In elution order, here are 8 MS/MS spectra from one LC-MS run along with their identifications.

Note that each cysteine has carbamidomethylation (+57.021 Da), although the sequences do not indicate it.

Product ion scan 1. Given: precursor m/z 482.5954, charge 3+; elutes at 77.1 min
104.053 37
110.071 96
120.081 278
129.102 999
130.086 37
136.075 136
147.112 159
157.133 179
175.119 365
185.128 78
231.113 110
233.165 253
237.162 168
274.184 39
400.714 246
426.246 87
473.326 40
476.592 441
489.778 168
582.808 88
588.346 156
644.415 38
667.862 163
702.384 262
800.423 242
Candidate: QFELKPDDAKVR (confidence 85%); something unlisted (confidence 15%)
Protein: Trigger factor (tig, Q88KJ1) | Precursor neutral mass: 1444.764 Da
Ions assigned: parent-18^3 476.592; y1 175.119; imm(F) 120.081; y7^2 400.714; y7 800.423; y4^2 237.162; y5 588.346; y4 473.326; y2 274.184

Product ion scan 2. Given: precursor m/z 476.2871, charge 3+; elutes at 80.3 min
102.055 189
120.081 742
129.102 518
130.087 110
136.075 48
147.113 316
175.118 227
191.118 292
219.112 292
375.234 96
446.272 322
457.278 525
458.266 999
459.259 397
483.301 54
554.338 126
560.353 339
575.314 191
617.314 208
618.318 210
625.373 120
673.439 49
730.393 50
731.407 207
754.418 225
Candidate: RAAALAAEITGVRK (confidence 90%)
Protein: Ribosomal RNA small subunit methyltransferase I (rsmI, Q88N86) | Precursor neutral mass: 1425.839 Da
Ions assigned: y1-18 129.102; y5 560.353; y1 147.113; b8 754.418; imm(E) 102.055; b6 554.338; b7 625.373; y1-17 130.087; b5 483.301; y6 673.439

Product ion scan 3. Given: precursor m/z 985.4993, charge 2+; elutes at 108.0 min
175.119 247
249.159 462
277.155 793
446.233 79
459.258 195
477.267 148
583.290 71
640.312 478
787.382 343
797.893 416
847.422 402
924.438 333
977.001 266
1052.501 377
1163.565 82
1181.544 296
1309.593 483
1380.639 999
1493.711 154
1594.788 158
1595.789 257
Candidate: YIVTLAQEQHFGHAAER (confidence 99%)
Protein: Oxidative and nitrosative stress transcriptional dual regulator (oxyR, Q88C74) | Precursor neutral mass: 1968.984 Da
Ions assigned: y12 1380.639; b2 277.155; y11 1309.593; y6 640.312; a2 249.159; y14^2 797.893; y15^2 847.422; y9 1052.501; y7 787.382; y8 924.438; y10 1181.544; b14 1595.789; y1 175.119; b4-18 459.258; y14 1594.788; y13 1493.711; b4 477.267; y4 446.233; y5 583.290

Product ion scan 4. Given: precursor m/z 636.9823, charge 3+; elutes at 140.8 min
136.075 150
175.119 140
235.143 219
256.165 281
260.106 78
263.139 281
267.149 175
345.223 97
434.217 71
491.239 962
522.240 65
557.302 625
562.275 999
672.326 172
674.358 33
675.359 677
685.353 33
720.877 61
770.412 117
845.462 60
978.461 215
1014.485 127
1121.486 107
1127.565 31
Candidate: VYMQPASEGTGIIAGGAMR (confidence 99%)
Protein: Small ribosomal subunit protein uS5 (rpsE, Q88QL8) | Precursor neutral mass: 1907.925 Da
Ions assigned: y6 562.275; y5 491.239; y7 675.359; b2 263.139; a2 235.143; imm(Y) 136.075; y1 175.119; b11 1121.486; int. MQ 260.106; y4 434.217; b4 522.240; y9 845.462; y15-18^2 685.353
Probably co-isolated: AAILVANKIDNIDPDVAR (3+, m/z 636.69): b3 256.165; y3 345.223; y5 557.302; y6 672.326; y9 1014.485; y10 1127.565

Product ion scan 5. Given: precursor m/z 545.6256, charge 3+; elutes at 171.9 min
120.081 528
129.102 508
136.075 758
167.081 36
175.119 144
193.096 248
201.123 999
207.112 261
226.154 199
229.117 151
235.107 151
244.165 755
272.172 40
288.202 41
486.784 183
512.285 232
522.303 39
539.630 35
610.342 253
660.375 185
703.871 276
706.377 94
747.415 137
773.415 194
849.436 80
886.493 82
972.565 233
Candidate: DLSFEAPKSPQIFR (confidence 90%)
Protein: Protein-export protein SecB (secB, Q88CX7) | Precursor neutral mass: 1633.855 Da
Ions assigned: a2 201.123; imm(F) 120.081; y12^2 703.871; int. SF-28 207.112; y8 972.565; int. PK 226.154; y5 660.375; y8^2 486.784; b2 229.117; int. SF 235.107; y1 175.119; y6 747.415; y9^2 522.303

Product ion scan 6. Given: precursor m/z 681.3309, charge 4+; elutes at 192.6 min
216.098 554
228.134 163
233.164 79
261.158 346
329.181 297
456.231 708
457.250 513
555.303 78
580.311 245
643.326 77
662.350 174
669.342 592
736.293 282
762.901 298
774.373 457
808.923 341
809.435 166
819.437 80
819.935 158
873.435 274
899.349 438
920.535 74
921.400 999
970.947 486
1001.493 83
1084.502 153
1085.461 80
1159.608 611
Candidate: RDEDGYYWITGRVDDVLNVSGHR (confidence 90%)
Protein: Acetyl-coenzyme A synthetase 1 (acsA1, Q88EH6) | Precursor neutral mass: 2721.294 Da
Ions assigned: b15^2 921.400; y4 456.231; y6 669.342; b16^2 970.947; b7 899.349; y14^2 762.901; b6 736.293; int. LN 228.134; b18^2 1084.502; y15^2 819.437; y5 555.303

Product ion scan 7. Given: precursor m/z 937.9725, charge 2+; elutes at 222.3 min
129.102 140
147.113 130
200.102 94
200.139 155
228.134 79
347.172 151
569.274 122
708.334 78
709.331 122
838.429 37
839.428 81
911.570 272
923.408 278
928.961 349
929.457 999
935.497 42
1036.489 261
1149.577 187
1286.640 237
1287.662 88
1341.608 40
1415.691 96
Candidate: QAFIEHLISQMTEAEK (confidence 99%)
Protein: Periplasmic beta-glucosidase (bglX, Q88N13) | Precursor neutral mass: 1873.930 Da
Ions assigned: parent-17^2 929.457; parent-18^2 928.961; y8 923.408; y9 1036.489; y11 1286.640; y10 1149.577; b3 347.172; y1-18 129.102; y1 147.113; b6-17 709.331; y12 1415.691; b2 200.102; b7 839.428; y6 708.334; b8-17 935.497; y14^2 838.429

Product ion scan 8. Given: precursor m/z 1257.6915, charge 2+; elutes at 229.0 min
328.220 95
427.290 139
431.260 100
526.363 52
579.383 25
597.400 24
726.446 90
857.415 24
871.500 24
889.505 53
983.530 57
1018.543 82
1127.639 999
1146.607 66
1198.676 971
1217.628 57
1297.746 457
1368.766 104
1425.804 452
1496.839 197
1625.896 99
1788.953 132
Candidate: TILVVAEYEAGAVAPATLNTVAAAAK (confidence 99%)
Protein: Electron transfer flavoprotein subunit alpha (etfA, Q88F97) | Precursor neutral mass: 2513.368 Da
Ions assigned: y12 1127.639; y13 1198.676; y14 1297.746; y16 1425.804; y17 1496.839; b4 427.290; y19 1788.953; y15 1368.766; y5 431.260; y18 1625.896; b3 328.220; b7 726.446; b9 1018.543; b11 1146.607; b12 1217.628; b8 889.505; b5 526.363; b6-18 579.383; b8-18 871.500; b6 597.400

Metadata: The specimen is from Pseudomonas putida KT2440. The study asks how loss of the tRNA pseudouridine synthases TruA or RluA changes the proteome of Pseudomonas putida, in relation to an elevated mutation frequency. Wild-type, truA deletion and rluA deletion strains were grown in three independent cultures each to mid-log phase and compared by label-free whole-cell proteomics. Enzyme used for proteolysis: trypsin. The instrument used was LTQ Orbitrap XL.